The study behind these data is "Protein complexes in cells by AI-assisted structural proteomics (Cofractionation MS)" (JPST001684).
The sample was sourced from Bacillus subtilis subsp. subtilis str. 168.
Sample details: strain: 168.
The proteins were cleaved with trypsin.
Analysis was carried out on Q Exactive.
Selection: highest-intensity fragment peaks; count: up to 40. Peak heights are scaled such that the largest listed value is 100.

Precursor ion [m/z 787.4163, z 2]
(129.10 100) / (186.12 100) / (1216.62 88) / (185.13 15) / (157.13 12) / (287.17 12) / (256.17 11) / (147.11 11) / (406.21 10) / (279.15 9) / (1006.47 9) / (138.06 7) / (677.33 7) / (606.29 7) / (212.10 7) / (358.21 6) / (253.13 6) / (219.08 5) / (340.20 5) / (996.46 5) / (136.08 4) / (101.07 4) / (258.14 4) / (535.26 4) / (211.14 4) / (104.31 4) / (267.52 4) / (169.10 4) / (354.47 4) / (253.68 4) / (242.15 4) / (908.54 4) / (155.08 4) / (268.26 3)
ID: ATGKPLSELAAEMQK (99%)
Mods: none
Matched intensity: 58%
Bond coverage: 6 of 14
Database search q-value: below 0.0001
Source protein: Phosphoglucosamine mutase (glmM, O34824)
Taxon: Bacillus subtilis
Labelled peaks: 147.11: y1 +K, 406.21: y3 +MQ, 535.26: y4 +E, 606.29: y5 +A, 677.33: y6 +A, 1216.62: y11, 358.21: b4, 129.10: y1-18, 258.14: y2-17, 155.08: b2-18, 212.10: b3-18, 340.20: b4-18, 256.17: internal LAA, 287.17: internal TGK, 101.07: immonium Q